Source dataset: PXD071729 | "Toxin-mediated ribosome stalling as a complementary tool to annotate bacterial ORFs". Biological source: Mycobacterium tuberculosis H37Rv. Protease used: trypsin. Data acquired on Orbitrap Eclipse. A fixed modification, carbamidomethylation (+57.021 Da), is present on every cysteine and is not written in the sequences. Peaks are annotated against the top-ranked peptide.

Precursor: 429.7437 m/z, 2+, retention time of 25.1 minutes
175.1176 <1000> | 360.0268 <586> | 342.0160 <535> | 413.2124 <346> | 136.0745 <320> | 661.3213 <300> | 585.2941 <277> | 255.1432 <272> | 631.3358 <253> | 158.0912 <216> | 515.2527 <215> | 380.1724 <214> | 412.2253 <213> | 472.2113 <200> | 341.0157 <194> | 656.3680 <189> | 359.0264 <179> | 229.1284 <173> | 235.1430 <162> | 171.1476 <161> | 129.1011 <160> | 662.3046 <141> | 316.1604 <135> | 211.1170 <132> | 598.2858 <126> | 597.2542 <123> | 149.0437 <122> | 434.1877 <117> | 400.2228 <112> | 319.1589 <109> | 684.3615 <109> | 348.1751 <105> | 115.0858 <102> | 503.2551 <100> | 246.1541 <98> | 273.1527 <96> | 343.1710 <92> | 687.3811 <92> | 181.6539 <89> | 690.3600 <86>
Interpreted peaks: 158.09 is y1-NH3+; 175.12 is y1+; 211.12 is b2-NH3+; 343.17 is b3+; 472.21 is b4+; 585.29 is b5+; 631.34 is y5+; 656.37 is a6+; 684.36 is b6+
Peptide: ARDELVR 99%
Calculated monoisotopic mass: 857.4719 Da
Mass error: +1.1 ppm
Source protein: Phosphatase Rv3376 (Rv3376, P9WMS5)
Residues whose order the peaks leave open: A1-R2